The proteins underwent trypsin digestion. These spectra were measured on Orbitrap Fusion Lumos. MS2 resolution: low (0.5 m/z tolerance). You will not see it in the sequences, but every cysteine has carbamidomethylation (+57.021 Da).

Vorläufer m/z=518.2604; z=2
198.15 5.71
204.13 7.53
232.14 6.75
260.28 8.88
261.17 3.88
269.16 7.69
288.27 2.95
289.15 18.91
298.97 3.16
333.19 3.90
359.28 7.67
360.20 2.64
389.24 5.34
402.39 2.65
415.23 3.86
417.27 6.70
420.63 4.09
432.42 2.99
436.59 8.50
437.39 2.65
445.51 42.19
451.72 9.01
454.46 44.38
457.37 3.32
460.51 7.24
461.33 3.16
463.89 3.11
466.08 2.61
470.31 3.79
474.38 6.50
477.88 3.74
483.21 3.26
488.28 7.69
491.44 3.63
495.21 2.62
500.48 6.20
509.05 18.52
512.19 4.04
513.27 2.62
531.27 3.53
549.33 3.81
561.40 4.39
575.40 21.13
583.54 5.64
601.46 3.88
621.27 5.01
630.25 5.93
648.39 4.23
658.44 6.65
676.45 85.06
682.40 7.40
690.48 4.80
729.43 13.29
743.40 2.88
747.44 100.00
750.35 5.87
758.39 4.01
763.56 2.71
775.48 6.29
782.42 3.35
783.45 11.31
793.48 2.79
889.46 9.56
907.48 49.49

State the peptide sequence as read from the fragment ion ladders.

Precursor: m/z 518.2604; charge: 2+; neutral mass: 1034.506 Da.

y series, read from the C-terminus, beginning at water plus a proton (19.018):
y2 260.28: +241.26 = a gap that could be K/Q + L/I
y3 359.28: +99.00 = V
y4 474.38: +115.10 = D
y5 575.40: +101.02 = T
y6 676.45: +101.05 = T
y7 747.44: +70.99 = A
y8 907.48: +160.04 = C(+57.02)
Remainder from the last y ion to MH+: 128.03 = a gap that could be K/Q, or A + G

The b-ion series, read from the N-terminus, with a start of 1.007 (one proton):
b(n) 289.15: +288.14 = a gap that could be C(+57.02) + K/Q
b(n) 360.20: +71.05 = A
b(n) 889.46: +529.26 = an unresolved gap
Step from the final b ion to the whole peptide (MH+ - H2O): 128.04 = K/Q

Across the two ladders, b 889.46 to the complement of y 260.28: 113.22 = L/I

These singly charged ions give only part of the sequence: <gap 128.03>CATTDVL(K/Q). L stands for leucine or isoleucine, which have the same mass.

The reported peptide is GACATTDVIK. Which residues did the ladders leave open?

128.03: GA, 128.059 by calculation
Total: 1034.507 Da calculated, 1034.506 Da from the precursor.

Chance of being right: 99%
Identified fragments: 260.28: y2 | 289.15: b3 | 359.28: y3 | 360.20: b4 | 445.51: y8-H2O^2 | 454.46: y8^2 | 457.37: y4-NH3 | 474.38: y4 | 509.05: parent-H2O^2 | 575.40: y5 | 658.44: y6-H2O | 676.45: y6 | 729.43: y7-H2O | 747.44: y7 | 758.39: b8-H2O | 889.46: b9 | 907.48: y8